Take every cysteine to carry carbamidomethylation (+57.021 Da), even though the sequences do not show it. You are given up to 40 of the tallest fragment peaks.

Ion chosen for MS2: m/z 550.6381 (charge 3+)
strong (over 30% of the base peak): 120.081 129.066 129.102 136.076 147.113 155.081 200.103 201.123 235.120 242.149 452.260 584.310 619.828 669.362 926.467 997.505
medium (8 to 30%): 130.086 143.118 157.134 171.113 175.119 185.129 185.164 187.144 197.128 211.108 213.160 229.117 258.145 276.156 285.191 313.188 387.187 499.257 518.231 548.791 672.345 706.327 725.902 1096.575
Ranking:
* GAALVAAVAHRVEEEK | very strong, 99%
PTMs: none | Formula: C71H120N22O23 | Calculated mass: 1648.8897 Da | Mass error: +1.7 ppm | Bonds covered: 10 of 15 | Taxon: Dreissena polymorpha | Order not shown by the fragments: G1-A2, H10-E14
Peak annotations:
129.066 → b2
129.102 → y1-H2O
130.086 → y1-NH3
143.118 → internal VA-CO
147.113 → y1
157.134 → internal AL-CO
171.113 → internal VA
185.129 → internal AL
185.164 → internal LV-CO
200.103 → b3
201.123 → internal VE-CO
211.108 → internal VE-H2O
213.160 → internal LV
229.117 → internal VE
242.149 → internal VAA
258.145 → y2-H2O
276.156 → y2
285.191 → a4
313.188 → b4
387.187 → y3-H2O
499.257 → y8^2+
548.791 → y9^2+
584.310 → y10^2+
619.828 → y11^2+
669.362 → y12^2+
725.902 → y13^2+
926.467 → y7
997.505 → y8
1096.575 → y9

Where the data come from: Sample organism: Dreissena polymorpha. Enzymatic digestion was performed using trypsin. The instrument was Q Exactive.